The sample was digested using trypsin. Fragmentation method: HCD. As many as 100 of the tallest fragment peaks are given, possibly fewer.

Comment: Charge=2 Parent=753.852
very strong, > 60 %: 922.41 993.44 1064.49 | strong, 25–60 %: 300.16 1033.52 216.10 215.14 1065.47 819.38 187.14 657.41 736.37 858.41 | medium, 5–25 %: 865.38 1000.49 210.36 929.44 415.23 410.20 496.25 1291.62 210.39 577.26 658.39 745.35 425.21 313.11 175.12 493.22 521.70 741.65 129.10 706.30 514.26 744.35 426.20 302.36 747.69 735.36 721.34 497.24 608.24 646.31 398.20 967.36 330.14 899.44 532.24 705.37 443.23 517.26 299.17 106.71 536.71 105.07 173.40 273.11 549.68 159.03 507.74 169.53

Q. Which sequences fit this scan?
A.
#1 SQGGLAAGGSLDM[+15.9949]NGR (99%)

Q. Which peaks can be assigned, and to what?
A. 175.12 = y1, 493.22 = y4, 608.24 = y5, 721.34 = y6, 865.38 = y8, 922.41 = y9, 993.44 = y10, 1064.49 = y11, 1291.62 = y14, 646.31 = y14^2+, 216.10 = b2, 330.14 = b4, 443.23 = b5, 514.26 = b6, 858.41 = y9-CH4SO, 1000.49 = y11-CH4SO, 313.11 = b4-NH3, 425.21 = b5-H2O, 426.20 = b5-NH3, 496.25 = b6-H2O, 497.24 = b6-NH3, 415.23 = a5, 299.17 = int GGLA